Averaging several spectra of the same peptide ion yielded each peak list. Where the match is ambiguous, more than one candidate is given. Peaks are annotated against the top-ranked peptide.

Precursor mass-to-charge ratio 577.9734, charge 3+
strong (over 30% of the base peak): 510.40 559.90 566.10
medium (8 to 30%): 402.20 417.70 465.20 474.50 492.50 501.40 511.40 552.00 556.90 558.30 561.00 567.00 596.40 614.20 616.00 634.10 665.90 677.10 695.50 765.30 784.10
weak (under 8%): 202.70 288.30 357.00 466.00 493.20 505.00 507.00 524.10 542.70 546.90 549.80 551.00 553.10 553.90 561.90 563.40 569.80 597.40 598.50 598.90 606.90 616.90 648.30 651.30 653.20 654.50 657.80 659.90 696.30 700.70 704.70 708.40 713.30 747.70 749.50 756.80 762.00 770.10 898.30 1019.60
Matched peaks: y3 +NLR at 402.20, y5 +GV at 558.30, y7 2+ +EM(ox) at 417.70, y8 2+ +N at 474.50, y9 +A at 1019.60, y9 2+ at 510.40, y10 2+ +V at 559.90, y14 2+ at 765.30, b6 at 614.20, b7 +V at 713.30, b13 2+ at 665.90, b6-H2O at 596.40, b7-H2O at 695.50
Interpretation: TTLANIVANEM(ox)GVNLR (99%)
PTMs: oxidation on M11
Molecular formula: C72H126N22O25S
Bond coverage: 7 of 15
Protein: Holliday junction branch migration complex subunit RuvB (ruvB, P0A812)
Location: 69-84
Protein's organism: Escherichia coli
Residues whose order the peaks leave open: L3-I6, E10-M11, G12-V13, N14-R16

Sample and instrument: The sample is from Escherichia coli. Fragment ions were generated by CID. MS2 resolution: low (0.5 m/z tolerance).